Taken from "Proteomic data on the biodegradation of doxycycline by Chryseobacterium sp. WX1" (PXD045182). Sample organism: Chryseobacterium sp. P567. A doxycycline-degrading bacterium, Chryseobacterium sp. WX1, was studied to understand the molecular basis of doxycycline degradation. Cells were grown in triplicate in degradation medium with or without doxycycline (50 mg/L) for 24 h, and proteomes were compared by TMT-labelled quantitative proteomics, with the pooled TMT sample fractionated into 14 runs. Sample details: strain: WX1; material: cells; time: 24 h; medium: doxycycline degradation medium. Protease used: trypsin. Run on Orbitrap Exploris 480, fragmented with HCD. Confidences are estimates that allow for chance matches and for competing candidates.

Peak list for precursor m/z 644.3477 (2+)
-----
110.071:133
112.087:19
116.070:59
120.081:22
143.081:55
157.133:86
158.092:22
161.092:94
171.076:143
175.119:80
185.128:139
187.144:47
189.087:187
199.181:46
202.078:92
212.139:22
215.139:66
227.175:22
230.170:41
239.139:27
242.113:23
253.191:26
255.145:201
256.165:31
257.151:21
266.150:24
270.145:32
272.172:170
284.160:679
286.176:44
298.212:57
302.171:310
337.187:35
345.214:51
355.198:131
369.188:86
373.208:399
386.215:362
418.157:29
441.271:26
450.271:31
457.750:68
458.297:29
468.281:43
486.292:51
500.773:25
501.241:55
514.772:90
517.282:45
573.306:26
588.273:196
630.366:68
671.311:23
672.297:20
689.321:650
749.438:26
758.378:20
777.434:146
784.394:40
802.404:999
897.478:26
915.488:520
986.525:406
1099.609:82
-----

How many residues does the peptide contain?
Residue count: 12.

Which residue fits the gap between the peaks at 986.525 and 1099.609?
The difference is 113.084, which corresponds to leucine or isoleucine (L/I), residue mass 113.084.

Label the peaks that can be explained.
175.119 = y1 +R, 272.172 = y2 +P, 386.215 = y3 +N, 501.241 = y4 +D, 588.273 = y5 +S, 689.321 = y6 +T, 802.404 = y7 +I, 915.488 = y8 +I, 986.525 = y9 +A, 1099.609 = y10 +L, 189.087 = b2 +ST, 302.171 = b3 +L, 373.208 = b4 +A, 486.292 = b5 +I, 158.092 = y1-NH3, 255.145 = y2-NH3, 369.188 = y3-NH3, 671.311 = y6-H2O, 672.297 = y6-NH3, 784.394 = y7-H2O, 897.478 = y8-H2O, 171.076 = b2-H2O, 284.160 = b3-H2O, 355.198 = b4-H2O, 468.281 = b5-H2O, 161.092 = a2, 345.214 = a4, 458.297 = a5, 157.133 = int(LA-CO), 185.128 = int(LA), 187.144 = int(TL-CO), 199.181 = int(II-CO), 215.139 = int(TL), 227.175 = int(II), 286.176 = int(TLA), 298.212 = int(LAI), 418.157 = int(TSDN), 112.087 = imm. R-NH3

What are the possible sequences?
STLAIITSDNPR
Est. probability: 99%

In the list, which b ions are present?
b2, b3, b4 and b5.